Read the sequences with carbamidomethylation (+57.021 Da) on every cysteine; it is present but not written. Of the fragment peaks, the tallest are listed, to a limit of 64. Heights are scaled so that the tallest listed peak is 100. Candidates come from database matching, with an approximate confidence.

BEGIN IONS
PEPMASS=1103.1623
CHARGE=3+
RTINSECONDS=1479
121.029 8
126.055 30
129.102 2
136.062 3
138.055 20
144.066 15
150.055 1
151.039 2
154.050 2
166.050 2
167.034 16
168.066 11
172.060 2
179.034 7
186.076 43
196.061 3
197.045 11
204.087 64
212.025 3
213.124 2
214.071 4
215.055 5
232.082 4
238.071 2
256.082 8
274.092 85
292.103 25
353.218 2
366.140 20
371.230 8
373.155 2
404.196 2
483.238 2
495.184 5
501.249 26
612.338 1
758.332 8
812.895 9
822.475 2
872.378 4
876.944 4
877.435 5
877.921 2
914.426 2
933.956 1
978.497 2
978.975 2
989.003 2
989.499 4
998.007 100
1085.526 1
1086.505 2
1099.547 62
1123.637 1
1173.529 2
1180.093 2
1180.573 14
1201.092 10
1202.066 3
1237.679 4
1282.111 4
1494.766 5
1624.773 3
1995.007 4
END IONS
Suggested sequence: KLEPSGPISTINPCPPCK with O-linked sugar of composition HexNAc2Hex2NeuAc2 (+1312.455 Da); the site is not settled - high, 90%
Fragment annotation:
998.007,Y0++
274.092,oxonium NeuAc-H2O
204.087,oxonium HexNAc
1099.547,Y1++
186.076,oxonium HexNAc-H2O
501.249,y4
292.103,oxonium NeuAc
366.140,oxonium HexHexNAc
138.055,oxonium HexNAc fragment
144.066,oxonium HexNAc fragment
168.066,oxonium HexNAc-2H2O
812.895,y15++
371.230,b3
758.332,y6
1494.766,b14
1995.007,Y0
872.378,y7
1237.679,b12
1624.773,y15
404.196,y3
353.218,b3-H2O
1086.505,y9
822.475,b8
129.102,y1-H2O
1173.529,y10
483.238,y4-H2O
1123.637,b11
933.956,y17++
612.338,b6

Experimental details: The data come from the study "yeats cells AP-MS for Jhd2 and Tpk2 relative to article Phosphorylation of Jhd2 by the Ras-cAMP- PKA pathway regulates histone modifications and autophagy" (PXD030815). The biological source of the sample is Saccharomyces cerevisiae. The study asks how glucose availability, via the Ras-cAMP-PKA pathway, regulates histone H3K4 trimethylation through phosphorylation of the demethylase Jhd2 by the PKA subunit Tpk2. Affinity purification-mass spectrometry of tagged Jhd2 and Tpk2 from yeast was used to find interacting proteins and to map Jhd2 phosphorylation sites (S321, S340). Experimental condition: material: affinity-purified protein complexes from cell lysate; medium: YPD rich medium; time: grown to OD600 1.0; extract: anti-FLAG or IgG bead affinity purification, on-bead trypsin digest. Peptides were produced with trypsin as the protease. Setup: Q Exactive HF, HCD.